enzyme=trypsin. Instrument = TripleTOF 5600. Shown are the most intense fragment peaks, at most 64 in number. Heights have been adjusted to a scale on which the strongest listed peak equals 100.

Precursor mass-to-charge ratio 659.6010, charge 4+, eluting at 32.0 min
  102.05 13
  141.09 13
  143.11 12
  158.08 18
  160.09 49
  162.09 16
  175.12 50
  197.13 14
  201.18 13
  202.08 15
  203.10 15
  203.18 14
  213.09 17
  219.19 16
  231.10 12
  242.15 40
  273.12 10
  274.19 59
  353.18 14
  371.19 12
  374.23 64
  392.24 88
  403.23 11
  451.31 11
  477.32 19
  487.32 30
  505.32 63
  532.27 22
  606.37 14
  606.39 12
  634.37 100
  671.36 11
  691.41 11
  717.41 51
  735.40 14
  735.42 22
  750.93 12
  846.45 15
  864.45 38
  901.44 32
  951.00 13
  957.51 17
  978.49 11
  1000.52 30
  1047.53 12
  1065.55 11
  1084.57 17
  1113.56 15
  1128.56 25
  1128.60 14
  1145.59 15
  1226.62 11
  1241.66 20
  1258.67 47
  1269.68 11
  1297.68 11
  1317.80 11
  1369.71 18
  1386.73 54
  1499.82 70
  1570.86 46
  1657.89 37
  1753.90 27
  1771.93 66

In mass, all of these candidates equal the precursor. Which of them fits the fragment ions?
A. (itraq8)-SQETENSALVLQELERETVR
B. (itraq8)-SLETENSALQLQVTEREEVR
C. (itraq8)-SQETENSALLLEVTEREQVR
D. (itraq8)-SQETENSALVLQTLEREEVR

B; (itraq8)-SLETENSALQLQVTEREEVR. b and y ions matched to peaks: 3 for A, 19 for B, 5 for C and 5 for D.

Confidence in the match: 99%
Fragment assignments: immonium E (102.05); y1 (175.12); int ET-CO (203.10); int ET-H2O (213.09); int ET (231.10); int LQ (242.15); int NSA (273.12); y2 (274.19); b1 (392.24); y3 (403.23); a2 (477.32); b2-H2O (487.32); b2 (505.32); y4 (532.27); a3 (606.39); b3 (634.37); y5-NH3 (671.36); b4-H2O (717.41); b4 (735.42); b5-H2O (846.45); b5 (864.45); y7-NH3 (901.44); y16++ (951.00); b6 (978.49); y8-NH3 (1000.52); b7-H2O (1047.53); b7 (1065.55); y19-H2O++ (1113.56); y9-NH3 (1128.56); y9 (1145.59); y10-NH3 (1241.66); y10 (1258.67); y11-NH3 (1369.71); y11 (1386.73); y12 (1499.82); y13 (1570.86); y14 (1657.89); y15-H2O (1753.90); y15 (1771.93)